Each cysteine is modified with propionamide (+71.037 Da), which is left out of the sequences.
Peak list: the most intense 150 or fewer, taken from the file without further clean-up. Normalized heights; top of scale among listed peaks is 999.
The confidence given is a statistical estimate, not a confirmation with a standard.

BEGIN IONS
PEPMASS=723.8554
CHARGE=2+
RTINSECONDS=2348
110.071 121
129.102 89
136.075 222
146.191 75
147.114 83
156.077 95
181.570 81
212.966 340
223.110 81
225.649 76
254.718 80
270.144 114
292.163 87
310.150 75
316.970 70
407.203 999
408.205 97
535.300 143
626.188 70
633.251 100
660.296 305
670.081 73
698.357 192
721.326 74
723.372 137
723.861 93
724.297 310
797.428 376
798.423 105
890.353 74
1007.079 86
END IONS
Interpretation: YSGDNIVYKPPGH, very strong
Calculated mass: 1445.6939 Da
Precursor mass error: +1.6 ppm
Intensity explained: 53%
Observed mass: 1445.696 Da
Residues whose order the peaks leave open: Y1-I6, P11-G12
Fragment assignments:
156.077	y1
310.150	y3
407.203	y4
535.300	y5
698.357	y6
797.428	y7
633.251	b6-NH3
223.110	a2
292.163	int. YK
110.071	Imm-H
136.075	Imm-Y
408.205	y4 iso1

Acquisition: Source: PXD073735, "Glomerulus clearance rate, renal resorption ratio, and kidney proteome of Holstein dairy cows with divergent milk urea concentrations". Biological source: Bos taurus. The sample: strain: German Holstein; material: kidney cortex and medulla; medium: total mixed ration, 15% crude protein. The sample was digested using trypsin. Mass spectrometer used: Q Exactive HF.